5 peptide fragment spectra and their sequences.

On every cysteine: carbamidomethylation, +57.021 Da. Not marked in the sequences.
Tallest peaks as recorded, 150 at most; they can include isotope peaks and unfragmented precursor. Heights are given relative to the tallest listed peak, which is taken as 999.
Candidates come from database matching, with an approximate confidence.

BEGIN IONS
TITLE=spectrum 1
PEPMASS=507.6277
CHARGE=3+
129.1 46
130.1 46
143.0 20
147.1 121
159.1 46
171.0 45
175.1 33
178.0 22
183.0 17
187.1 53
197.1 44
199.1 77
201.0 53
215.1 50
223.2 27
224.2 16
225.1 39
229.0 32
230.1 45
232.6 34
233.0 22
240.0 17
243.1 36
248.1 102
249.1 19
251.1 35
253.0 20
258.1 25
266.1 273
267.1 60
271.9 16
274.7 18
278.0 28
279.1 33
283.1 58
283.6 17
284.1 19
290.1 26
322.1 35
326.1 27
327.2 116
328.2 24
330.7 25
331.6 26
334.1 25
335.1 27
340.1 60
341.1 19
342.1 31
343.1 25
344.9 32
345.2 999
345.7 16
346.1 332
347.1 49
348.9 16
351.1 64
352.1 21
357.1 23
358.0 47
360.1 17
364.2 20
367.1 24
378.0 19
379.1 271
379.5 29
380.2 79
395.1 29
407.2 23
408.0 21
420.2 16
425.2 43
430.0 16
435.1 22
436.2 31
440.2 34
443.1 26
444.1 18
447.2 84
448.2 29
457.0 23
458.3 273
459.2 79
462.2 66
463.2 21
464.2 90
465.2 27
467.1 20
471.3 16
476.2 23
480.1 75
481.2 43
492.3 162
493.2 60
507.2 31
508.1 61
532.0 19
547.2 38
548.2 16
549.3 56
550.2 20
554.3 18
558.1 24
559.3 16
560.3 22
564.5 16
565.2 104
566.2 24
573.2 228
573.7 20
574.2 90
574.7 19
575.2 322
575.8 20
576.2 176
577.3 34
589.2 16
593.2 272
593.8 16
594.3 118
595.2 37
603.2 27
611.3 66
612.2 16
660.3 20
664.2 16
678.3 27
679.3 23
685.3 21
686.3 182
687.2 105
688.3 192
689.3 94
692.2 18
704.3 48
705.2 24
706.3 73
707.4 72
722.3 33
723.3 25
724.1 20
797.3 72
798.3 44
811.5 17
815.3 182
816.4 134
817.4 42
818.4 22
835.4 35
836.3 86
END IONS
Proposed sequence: GAHLITIEIDIPTK
Assignment confidence: 99%
Alternative assignments: n/a
Explained intensity: 43%
What each peak is: 147.1 -> y1+ | 248.1 -> y2+ | 345.2 -> y3+ | 458.3 -> y4+ | 573.2 -> y5+ | 686.3 -> y6+ | 815.3 -> y7+ | 266.1 -> b3+ | 379.1 -> b4+ | 492.3 -> b5+ | 593.2 -> b6+ | 835.4 -> b8+ | 327.2 -> y3-H2O+ | 575.2 -> b6-H2O+ | 565.2 -> a6+ | 459.2 -> y4+ 13C | 493.2 -> b5+ 13C | 687.2 -> y6+ 13C

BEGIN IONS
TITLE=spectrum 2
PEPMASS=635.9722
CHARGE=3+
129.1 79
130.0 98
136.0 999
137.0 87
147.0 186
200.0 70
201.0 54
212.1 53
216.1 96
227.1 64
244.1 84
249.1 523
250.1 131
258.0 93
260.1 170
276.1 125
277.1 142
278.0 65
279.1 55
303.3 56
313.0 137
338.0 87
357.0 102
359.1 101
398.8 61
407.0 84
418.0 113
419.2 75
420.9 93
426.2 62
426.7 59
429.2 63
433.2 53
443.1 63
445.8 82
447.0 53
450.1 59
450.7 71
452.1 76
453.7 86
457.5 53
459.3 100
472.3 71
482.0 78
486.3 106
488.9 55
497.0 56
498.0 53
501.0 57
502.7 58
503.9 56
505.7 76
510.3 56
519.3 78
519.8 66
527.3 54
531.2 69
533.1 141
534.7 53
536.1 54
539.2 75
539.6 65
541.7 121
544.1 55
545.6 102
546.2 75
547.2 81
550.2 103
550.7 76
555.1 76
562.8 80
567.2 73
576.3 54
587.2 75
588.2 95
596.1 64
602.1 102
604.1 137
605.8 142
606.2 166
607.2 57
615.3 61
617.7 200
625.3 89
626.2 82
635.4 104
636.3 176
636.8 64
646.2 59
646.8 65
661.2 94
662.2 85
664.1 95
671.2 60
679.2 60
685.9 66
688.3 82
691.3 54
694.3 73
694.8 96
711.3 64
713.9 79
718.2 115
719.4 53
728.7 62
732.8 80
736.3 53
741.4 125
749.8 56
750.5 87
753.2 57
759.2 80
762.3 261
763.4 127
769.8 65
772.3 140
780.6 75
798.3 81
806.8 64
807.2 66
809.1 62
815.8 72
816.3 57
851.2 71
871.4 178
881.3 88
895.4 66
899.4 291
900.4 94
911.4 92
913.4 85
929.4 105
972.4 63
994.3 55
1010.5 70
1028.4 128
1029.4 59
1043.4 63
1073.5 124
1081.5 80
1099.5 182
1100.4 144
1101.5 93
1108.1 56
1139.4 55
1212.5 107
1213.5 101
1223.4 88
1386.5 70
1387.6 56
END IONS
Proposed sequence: (-17.03)-QYDPNANILFVDWAEK
Assignment confidence: 90%
Alternative assignments: n/a
Explained intensity: 16%
What each peak is: 147.0 -> y1+ | 276.1 -> y2+ | 533.1 -> y4+ | 617.7 -> y10++ | 899.4 -> b8+ | 130.0 -> y1-NH3+ | 881.3 -> b8-H2O+ | 258.0 -> b2-NH3+ or y2-H2O+ | 136.0 -> Imm-Y | 900.4 -> b8+ 13C

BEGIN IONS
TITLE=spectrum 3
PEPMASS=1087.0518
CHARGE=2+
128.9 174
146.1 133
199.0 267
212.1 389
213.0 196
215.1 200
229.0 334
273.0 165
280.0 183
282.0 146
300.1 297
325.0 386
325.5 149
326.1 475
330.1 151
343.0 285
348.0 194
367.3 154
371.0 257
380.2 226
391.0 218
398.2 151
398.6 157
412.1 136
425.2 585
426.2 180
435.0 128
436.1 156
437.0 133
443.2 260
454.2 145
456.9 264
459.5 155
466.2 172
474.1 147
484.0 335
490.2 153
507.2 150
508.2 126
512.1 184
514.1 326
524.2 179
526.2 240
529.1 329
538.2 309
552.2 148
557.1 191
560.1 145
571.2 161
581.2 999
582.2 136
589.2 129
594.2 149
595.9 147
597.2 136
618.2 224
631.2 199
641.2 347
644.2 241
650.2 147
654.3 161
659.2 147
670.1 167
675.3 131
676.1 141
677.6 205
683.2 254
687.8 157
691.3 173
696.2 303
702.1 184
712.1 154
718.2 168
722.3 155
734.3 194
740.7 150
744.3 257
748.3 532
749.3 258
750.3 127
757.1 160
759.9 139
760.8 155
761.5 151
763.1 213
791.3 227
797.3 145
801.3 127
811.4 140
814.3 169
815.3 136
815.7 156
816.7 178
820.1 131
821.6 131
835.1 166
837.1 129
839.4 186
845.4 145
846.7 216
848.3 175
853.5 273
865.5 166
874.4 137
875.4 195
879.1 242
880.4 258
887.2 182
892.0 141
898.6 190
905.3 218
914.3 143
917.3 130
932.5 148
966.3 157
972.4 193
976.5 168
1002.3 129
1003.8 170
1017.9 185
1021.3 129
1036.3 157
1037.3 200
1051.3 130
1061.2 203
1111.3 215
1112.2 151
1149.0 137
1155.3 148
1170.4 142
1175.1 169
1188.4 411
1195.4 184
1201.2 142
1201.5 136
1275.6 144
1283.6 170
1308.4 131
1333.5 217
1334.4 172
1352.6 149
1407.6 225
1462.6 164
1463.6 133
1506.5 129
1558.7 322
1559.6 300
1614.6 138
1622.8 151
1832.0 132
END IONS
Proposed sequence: LLAGEMPQDIEEVFAANGLR
Assignment confidence: 90%
Alternative assignments: n/a
Explained intensity: 12%
What each peak is: 748.3 -> y7+ | 976.5 -> y9+ | 1333.5 -> y12+ | 1558.7 -> y14+ | 484.0 -> b5+ | 712.1 -> b7+ | 280.0 -> b3-H2O+ | 466.2 -> b5-H2O+ | 597.2 -> b6-H2O+ | 1407.6 -> b13-H2O+ | 199.0 -> a2+ | 749.3 -> y7+ 13C | 1334.4 -> y12+ 13C | 1559.6 -> y14+ 13C

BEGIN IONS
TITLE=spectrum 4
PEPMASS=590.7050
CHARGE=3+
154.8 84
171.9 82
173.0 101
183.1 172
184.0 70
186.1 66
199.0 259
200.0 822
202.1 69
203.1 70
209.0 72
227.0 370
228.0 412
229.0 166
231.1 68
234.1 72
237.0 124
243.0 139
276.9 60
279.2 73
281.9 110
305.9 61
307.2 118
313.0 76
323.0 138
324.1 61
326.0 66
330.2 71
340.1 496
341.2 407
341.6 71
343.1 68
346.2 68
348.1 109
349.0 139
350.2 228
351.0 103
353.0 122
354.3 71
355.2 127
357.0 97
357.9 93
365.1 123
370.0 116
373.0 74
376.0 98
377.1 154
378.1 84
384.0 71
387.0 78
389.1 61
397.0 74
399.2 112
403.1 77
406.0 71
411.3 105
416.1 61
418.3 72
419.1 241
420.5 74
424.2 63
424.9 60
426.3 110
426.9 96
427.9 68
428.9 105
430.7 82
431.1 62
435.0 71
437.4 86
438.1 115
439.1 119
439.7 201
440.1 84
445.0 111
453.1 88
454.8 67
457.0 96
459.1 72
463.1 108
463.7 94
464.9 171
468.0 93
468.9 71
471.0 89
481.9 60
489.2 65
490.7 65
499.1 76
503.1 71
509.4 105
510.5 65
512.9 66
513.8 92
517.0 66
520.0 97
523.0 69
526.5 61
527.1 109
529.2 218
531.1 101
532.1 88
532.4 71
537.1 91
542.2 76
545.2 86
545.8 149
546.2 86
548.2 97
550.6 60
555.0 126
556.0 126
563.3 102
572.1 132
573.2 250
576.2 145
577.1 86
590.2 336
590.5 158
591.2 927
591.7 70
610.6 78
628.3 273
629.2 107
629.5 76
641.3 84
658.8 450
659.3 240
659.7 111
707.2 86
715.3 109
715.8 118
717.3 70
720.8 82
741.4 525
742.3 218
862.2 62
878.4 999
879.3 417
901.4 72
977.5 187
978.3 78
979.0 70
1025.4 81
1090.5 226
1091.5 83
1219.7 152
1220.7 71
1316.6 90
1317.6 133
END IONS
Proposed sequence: NLILPELVHLVLQLR
Assignment confidence: 99%
Alternative assignments: n/a
Explained intensity: 28%
What each peak is: 416.1 -> y3+ | 529.2 -> y4+ | 628.3 -> y5+ | 741.4 -> y6+ | 878.4 -> y7+ | 977.5 -> y8+ | 489.2 -> y8++ | 545.8 -> y9++ | 1219.7 -> y10+ | 1316.6 -> y11+ | 658.8 -> y11++ | 715.8 -> y12++ | 228.0 -> b2+ | 399.2 -> y3-NH3+ | 200.0 -> a2+ | 313.0 -> a3+ | 439.7 -> y7++ or y11+++ | 629.2 -> y5+ 13C | 742.3 -> y6+ 13C | 879.3 -> y7+ 13C | 1220.7 -> y10+ 13C

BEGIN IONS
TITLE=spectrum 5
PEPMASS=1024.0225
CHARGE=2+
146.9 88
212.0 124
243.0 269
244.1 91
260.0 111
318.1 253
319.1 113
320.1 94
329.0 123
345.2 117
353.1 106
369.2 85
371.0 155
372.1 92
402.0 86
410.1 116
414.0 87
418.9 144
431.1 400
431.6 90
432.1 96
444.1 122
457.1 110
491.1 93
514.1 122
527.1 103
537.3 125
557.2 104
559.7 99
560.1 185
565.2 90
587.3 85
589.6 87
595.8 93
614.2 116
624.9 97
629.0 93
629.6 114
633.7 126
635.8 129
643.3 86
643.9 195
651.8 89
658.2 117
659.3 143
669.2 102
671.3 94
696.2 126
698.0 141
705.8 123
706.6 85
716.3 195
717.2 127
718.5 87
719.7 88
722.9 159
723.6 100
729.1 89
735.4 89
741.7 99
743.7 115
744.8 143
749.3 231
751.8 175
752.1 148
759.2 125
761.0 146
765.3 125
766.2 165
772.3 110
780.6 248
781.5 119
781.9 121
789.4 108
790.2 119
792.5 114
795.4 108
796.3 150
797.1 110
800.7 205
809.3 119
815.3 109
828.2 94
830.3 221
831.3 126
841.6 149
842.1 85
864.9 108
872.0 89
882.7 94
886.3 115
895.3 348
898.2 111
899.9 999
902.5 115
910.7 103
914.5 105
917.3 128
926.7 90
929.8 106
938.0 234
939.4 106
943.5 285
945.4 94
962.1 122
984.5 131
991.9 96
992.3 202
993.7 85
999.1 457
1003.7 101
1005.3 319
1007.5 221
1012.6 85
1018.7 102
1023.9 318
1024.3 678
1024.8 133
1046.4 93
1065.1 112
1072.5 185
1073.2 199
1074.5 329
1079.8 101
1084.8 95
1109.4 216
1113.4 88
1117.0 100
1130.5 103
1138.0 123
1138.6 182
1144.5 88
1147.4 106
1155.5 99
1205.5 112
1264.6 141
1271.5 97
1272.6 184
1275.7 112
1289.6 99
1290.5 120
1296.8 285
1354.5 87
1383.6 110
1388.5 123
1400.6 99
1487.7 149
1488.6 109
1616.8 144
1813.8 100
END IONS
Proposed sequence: (+42.01)-M(+15.99)QLESQSLELDTLRPTK
Assignment confidence: 99%
Alternative assignments: n/a
Explained intensity: 13%
What each peak is: 146.9 -> y1+ | 345.2 -> y3+ | 614.2 -> y5+ | 830.3 -> y7+ | 943.5 -> y8+ | 1072.5 -> y9+ | 1272.6 -> y11+ | 1400.6 -> y12+ | 1487.7 -> y13+ | 1616.8 -> y14+ | 318.1 -> b2+ | 431.1 -> b3+ | 560.1 -> b4+ | 1383.6 -> y12-NH3+ | 414.0 -> b3-NH3+ | 831.3 -> y7+ 13C | 1488.6 -> y13+ 13C

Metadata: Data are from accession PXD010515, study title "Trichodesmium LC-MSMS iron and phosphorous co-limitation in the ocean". The sample analysed here came from Trichodesmium erythraeum IMS101. Digestion: trypsin. The instrument was Orbitrap Fusion. Expect fragment mass errors of up to 0.5 m/z.